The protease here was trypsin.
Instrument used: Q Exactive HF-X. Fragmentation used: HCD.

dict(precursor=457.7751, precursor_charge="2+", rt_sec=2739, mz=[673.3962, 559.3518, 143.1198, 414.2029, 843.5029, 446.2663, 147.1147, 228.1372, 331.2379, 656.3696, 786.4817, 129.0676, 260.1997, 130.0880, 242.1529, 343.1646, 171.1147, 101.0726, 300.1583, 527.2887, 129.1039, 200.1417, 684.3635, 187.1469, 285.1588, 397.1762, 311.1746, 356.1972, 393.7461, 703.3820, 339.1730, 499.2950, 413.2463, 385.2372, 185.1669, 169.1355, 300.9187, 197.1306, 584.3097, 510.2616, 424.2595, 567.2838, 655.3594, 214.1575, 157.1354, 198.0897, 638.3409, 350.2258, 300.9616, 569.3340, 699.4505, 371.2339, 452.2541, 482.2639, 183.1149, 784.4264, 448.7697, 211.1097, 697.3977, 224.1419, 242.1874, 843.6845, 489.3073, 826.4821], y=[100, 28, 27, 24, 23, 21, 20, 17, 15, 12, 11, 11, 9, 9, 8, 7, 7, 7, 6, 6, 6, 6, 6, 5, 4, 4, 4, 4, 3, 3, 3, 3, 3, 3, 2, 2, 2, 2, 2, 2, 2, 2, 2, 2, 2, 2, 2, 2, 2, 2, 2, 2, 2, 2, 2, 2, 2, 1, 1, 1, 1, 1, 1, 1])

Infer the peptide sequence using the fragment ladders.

Neutral mass 913.536 Da (precursor m/z 457.7751, 2+).

y series, reading in from the C-terminus, initial value water plus a proton (19.018):
y1 147.1147: +128.0969 = K
y2 260.1997: +113.0850 = L/I
y3 331.2379: +71.0382 = A
y4 446.2663: +115.0284 = D
y5 559.3518: +113.0855 = L/I
y6 673.3962: +114.0444 = N
y7 786.4817: +113.0855 = L/I
y8 843.5029: +57.0212 = G
Taking the last y ion from MH+ leaves 71.04 = A

From a start of one proton (1.007), the b ions read from the N-terminal end:
b 129.0676: +128.0603 = maybe Q, or A + G; order not shown
b 242.1529: +113.0853 = L/I
b 356.1972: +114.0443 = N
b 584.3097: +228.1125 = maybe D + L/I, or E + V, or M + P; order not shown
Spacing between the final b ion and MH+ minus water: 312.22 = unidentified residues

The matching peptide is AGINLDAIK; 913.523 Da is its calculated mass. The mass differences alone cannot distinguish L from I.

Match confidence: 99%
Peak labels:
  147.1147 y1+
  260.1997 y2+
  331.2379 y3+
  446.2663 y4+
  559.3518 y5+
  673.3962 y6+
  786.4817 y7+
  393.7461 y7++
  843.5029 y8+
  129.0676 b2+
  242.1529 b3+
  356.1972 b4+
  584.3097 b6+
  129.1039 y1-H2O+
  130.0880 y1-NH3+
  242.1874 y2-H2O+
  656.3696 y6-NH3+
  826.4821 y8-NH3+
  413.2463 y8-H2O++
  224.1419 b3-H2O+
  339.1730 b4-NH3+
  452.2541 b5-NH3+
  567.2838 b6-NH3+
  101.0726 a2+
  214.1575 a3+
  448.7697 precursor-H2O++
  143.1198 int(GI-CO)
  171.1147 int(GI)
  200.1417 int(IN-CO)
  228.1372 int(IN)
  285.1588 int(GIN)
  300.1583 int(LDA)
  343.1646 int(NLD)
  414.2029 int(NLDA)